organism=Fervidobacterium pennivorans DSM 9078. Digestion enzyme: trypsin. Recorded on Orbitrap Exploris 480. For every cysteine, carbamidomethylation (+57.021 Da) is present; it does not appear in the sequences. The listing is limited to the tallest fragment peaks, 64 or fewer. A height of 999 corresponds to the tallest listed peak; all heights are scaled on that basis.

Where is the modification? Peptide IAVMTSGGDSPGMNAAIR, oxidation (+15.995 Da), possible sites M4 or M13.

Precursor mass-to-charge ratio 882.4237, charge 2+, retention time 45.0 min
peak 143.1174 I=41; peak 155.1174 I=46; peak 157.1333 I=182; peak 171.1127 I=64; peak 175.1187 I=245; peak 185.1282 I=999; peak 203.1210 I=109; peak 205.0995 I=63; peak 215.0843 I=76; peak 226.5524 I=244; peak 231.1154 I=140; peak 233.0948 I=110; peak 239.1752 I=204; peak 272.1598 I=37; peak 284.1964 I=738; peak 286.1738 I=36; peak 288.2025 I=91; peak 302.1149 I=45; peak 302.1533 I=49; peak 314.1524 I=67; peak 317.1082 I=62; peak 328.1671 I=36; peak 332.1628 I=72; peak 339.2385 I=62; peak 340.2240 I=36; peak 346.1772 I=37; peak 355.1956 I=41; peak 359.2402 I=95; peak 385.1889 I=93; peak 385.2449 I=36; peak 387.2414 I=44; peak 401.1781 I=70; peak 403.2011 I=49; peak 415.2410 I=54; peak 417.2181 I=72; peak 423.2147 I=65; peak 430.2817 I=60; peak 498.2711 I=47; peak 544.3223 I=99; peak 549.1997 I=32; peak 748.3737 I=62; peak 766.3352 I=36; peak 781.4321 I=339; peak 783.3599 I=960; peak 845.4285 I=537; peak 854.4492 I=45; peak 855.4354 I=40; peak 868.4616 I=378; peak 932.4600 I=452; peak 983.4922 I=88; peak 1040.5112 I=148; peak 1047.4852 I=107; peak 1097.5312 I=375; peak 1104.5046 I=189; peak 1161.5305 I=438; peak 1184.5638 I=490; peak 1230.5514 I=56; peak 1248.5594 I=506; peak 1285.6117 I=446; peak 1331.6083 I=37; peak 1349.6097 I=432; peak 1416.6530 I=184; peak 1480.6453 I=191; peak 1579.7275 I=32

Localization to M13 is in line with y8+ at 845.4285, y9+ at 932.4600 and y13+ at 1248.5594; localization to M4 is not. The peptide is IAVMTSGGDSPGM(+15.99)NAAIR; the site is M13.

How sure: 99%
Annotation: int. AV-CO 143.1174, a2+ 157.1333, int. AV 171.1127, y1+ 175.1187, b2+ 185.1282, int. VM-CO 203.1210, int. MT-CO 205.0995, int. MT-H2O 215.0843, int. VM 231.1154, int. MT 233.0948, b3+ 284.1964, y2+ 288.2025, int. PGM(+15.99) 302.1149, int. AVM 302.1533, int. VMT-H2O 314.1524, int. SGGD 317.1082, int. VMT 332.1628, y3+ 359.2402, a4+ 387.2414, int. AVMT 403.2011, b4+ 415.2410, y4+ 430.2817, b5-H2O+ 498.2711, y5+ 544.3223, y7+ 748.3737, y8-CH4SO+ 781.4321, y8+ 845.4285, y9-CH4SO+ 868.4616, y9+ 932.4600, y10-CH4SO+ 983.4922, y11-CH4SO+ 1040.5112, y10+ 1047.4852, y12-CH4SO+ 1097.5312, y11+ 1104.5046, y12+ 1161.5305, y13-CH4SO+ 1184.5638, y13-H2O+ 1230.5514, y13+ 1248.5594, y14-CH4SO+ 1285.6117, y14-H2O+ 1331.6083, y14+ 1349.6097, y15-CH4SO+ 1416.6530, y15+ 1480.6453, y16+ 1579.7275